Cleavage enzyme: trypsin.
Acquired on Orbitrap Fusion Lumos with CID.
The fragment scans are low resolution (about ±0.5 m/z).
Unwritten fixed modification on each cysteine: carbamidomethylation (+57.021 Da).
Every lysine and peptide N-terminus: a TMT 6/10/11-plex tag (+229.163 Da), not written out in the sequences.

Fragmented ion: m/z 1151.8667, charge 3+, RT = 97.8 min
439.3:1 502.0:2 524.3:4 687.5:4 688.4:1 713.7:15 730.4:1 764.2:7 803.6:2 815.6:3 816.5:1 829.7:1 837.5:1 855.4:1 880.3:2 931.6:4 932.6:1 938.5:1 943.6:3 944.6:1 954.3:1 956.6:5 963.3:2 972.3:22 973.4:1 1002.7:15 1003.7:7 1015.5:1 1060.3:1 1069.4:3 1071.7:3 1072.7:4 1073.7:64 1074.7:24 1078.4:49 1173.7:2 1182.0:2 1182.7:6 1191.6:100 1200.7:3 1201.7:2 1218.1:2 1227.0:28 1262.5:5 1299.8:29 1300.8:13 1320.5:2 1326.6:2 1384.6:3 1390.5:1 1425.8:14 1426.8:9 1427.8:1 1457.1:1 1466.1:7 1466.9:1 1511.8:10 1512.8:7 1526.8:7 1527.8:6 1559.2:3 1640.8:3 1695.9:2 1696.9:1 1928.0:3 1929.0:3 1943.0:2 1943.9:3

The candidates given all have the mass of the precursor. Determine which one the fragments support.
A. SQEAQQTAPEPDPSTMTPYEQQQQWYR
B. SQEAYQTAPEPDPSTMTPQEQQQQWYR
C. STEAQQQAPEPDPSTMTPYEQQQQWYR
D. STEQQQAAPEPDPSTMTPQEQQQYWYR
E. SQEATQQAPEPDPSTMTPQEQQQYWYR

Pick D, STEQQQAAPEPDPSTMTPQEQQQYWYR.

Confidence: almost certain, 99%
Peak labels: 524.3: y3, 687.5: y4, 815.6: y5, 943.6: y6, 1071.7: y7, 1200.7: y8, 1425.8: y10, 713.7: y10++, 1526.8: y11, 764.2: y11++, 880.3: y13++, 1943.0: y15, 972.3: y15++, 1078.4: y17++, 1227.0: y20++, 1262.5: y21++, 803.6: b5, 931.6: b6, 1002.7: b7, 1073.7: b8, 1299.8: b10, 1511.8: b12, 1695.9: b14, 1928.0: b16, 688.4: y4 isotope, 816.5: y5 isotope, 932.6: b6 isotope, 944.6: y6 isotope, 1003.7: b7 isotope, 1074.7: b8 isotope, 1201.7: y8 isotope, 1300.8: b10 isotope, 1426.8: y10 isotope, 1512.8: b12 isotope, 1527.8: y11 isotope, 1696.9: b14 isotope, 1929.0: b16 isotope, 1943.9: y15 isotope